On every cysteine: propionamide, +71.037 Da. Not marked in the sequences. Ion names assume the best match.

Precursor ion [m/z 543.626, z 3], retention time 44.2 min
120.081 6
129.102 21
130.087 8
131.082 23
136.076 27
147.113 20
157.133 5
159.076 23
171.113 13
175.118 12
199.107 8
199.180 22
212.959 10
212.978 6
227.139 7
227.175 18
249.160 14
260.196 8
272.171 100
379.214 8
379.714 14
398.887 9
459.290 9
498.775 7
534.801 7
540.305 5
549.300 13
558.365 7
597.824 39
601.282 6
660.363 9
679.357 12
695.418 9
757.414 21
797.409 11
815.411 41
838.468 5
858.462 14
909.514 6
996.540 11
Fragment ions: 597.824 -> y12^2+, 136.076 -> Y immonium, 159.076 -> b2, 131.082 -> a2, 129.102 -> y1-H2O, 147.113 -> y1, 549.300 -> y11^2+, 679.357 -> y13^2+, 996.540 -> y10, 695.418 -> y7, 459.290 -> y5, 260.196 -> y2, 130.087 -> y1-NH3, 498.775 -> y10^2+, 558.365 -> y6, 909.514 -> y9, 838.468 -> y8
Sequence: SAIYPTSAE[+14.0157]HVGAALK 90%
Elemental formula: C73H117N19O23; Protein match: Mitochondrial peptide methionine sulfoxide reductase (MSRA, P54149); Position in protein: 157-172; Observed mass: 1627.856 Da

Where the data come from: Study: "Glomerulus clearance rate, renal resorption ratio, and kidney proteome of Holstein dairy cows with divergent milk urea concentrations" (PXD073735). Organism of origin: Bos taurus. Sample details: strain: German Holstein; material: kidney cortex and medulla; medium: total mixed ration, 15% crude protein. The sample was digested using trypsin. Acquired on Q Exactive HF.